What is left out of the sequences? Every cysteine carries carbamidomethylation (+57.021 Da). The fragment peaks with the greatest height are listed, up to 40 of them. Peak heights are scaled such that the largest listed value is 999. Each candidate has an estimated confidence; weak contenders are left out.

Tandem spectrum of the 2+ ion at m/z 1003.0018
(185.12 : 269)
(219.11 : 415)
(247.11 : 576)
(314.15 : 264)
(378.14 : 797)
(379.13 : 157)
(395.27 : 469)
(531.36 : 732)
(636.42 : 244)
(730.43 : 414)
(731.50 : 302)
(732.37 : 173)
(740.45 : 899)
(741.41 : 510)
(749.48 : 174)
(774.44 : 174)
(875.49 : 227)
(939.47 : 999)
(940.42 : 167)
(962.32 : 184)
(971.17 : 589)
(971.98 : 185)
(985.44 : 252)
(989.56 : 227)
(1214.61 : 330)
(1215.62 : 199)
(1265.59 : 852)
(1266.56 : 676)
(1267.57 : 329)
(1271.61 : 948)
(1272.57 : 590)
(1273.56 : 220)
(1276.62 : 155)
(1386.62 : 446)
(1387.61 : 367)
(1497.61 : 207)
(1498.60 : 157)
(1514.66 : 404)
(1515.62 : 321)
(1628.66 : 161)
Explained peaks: 185.12 [y1 +R[Label:13C(6)15N(4)]], 395.27 [y3 +PL], 531.36 [y4 +K[Label:13C(6)15N(2)]], 774.44 [y7 +GAD], 875.49 [y8 +T], 989.56 [y9 +N], 1214.61 [y11 +PQ], 1271.61 [y12 +G], 636.42 [y12²⁺], 1386.62 [y13 +D], 1514.66 [y14 +Q], 247.11 [b2 +M[Oxidation]V], 378.14 [b3 +M], 219.11 [a2], 379.13 [b3 13C], 1215.62 [y11 13C], 1272.57 [y12 13C], 1387.61 [y13 13C], 1515.62 [y14 13C]
Call: M[Oxidation]VMIQDGPQNTGADK[Label:13C(6)15N(2)]PLR[Label:13C(6)15N(4)]
Assignment confidence: very likely
Runners-up: MVM[Oxidation]IQDGPQNTGADK[Label:13C(6)15N(2)]PLR[Label:13C(6)15N(4)] (long shot)
PTMs: oxidation on M1, a heavy SILAC label on K15 and a heavy SILAC label on R18; Formula: C70[13C]12H139N19[15N]6O28S2; Calculated mass: 2003.9887 Da; Explained intensity: 50%; Bonds covered: 12 of 17; Precursor neutral mass: 2003.989 Da; Stretches of unproven order: M1-V2, P8-Q9, G12-D14, P16-L17

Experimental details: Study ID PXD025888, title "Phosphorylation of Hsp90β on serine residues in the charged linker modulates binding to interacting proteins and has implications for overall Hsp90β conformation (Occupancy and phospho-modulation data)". The sample was prepared from Homo sapiens. For these measurements the instrument was Orbitrap Fusion. Fragment tolerance: 0.5 m/z.